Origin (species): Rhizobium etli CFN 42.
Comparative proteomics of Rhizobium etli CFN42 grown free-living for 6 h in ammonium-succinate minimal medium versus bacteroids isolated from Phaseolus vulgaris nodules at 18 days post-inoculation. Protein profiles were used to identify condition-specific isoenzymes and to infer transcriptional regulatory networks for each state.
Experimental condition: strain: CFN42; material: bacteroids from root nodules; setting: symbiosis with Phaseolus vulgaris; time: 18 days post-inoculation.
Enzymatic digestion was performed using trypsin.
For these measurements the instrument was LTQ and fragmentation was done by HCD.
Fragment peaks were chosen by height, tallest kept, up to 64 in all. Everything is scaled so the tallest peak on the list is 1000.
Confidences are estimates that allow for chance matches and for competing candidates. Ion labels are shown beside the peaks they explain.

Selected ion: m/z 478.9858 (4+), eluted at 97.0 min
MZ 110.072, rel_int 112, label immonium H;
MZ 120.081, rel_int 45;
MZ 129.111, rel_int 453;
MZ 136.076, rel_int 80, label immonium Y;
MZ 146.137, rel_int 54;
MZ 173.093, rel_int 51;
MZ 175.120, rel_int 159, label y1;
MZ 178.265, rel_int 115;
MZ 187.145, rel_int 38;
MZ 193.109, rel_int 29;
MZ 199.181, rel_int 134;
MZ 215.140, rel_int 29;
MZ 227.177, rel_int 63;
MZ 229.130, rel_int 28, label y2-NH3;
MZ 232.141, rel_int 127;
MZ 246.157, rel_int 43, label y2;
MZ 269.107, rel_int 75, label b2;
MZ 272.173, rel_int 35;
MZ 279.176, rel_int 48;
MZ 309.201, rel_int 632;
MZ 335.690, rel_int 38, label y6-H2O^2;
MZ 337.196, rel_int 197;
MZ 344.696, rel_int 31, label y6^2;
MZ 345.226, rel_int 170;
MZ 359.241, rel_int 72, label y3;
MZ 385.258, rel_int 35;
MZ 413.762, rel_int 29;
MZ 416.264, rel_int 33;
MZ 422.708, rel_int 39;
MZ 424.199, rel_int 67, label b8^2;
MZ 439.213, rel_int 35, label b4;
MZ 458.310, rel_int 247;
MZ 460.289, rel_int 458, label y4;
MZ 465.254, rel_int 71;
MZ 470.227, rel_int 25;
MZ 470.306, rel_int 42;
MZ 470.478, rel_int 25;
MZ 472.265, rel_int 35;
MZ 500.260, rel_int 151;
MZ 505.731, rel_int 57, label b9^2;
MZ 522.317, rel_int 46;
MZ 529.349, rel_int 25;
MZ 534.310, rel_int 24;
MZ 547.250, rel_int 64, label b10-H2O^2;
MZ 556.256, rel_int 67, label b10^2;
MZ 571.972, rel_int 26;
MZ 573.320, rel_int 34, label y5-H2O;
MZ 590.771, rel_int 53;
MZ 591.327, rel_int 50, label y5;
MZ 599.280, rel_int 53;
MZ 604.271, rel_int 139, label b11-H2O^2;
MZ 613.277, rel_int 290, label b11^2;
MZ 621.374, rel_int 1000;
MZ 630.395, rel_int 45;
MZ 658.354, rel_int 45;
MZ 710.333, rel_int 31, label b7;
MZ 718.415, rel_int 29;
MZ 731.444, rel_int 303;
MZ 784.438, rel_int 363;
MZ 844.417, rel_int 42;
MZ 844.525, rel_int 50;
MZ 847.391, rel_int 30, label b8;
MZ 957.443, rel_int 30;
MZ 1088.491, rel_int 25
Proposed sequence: HMGLVGDHYTNPMTLAR [99%]
Mods: none
Precursor mass error: +3.0 ppm
Explained intensity: 28%
Backbone bonds with an ion: 12 of 16
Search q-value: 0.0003
Protein's organism: Rhizobium etli
Neutral mass: 1911.914 Da